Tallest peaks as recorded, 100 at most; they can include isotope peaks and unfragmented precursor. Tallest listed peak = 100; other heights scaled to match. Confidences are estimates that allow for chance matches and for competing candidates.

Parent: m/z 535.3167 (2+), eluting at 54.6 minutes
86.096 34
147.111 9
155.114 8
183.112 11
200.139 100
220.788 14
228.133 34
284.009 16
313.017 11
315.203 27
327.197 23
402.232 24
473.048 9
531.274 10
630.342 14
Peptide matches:
- NLVIVESPAK (high, 99%)
Modified residues: none | Calculated monoisotopic mass: 1068.6179 Da | Mass error: +0.9 ppm | Backbone bonds with an ion: 7 of 9 | Protein: DNA topoisomerase 1 (topA, A0A0H2ZPV8) | Position in protein: 15-24 | Residues the ladder does not order: N1-L2, P8-A9
Explained peaks: 147.111: y1, 315.203: y3, 402.232: y4, 531.274: y5, 630.342: y6, 228.133: b2, 327.197: b3, 200.139: a2, 86.096: immonium L/I

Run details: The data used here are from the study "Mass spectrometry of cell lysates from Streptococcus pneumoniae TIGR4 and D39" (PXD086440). The study covers Streptococcus pneumoniae TIGR4 and Streptococcus pneumoniae D39. Proteolysis was carried out with trypsin. Note that the instrument was Q Exactive HF.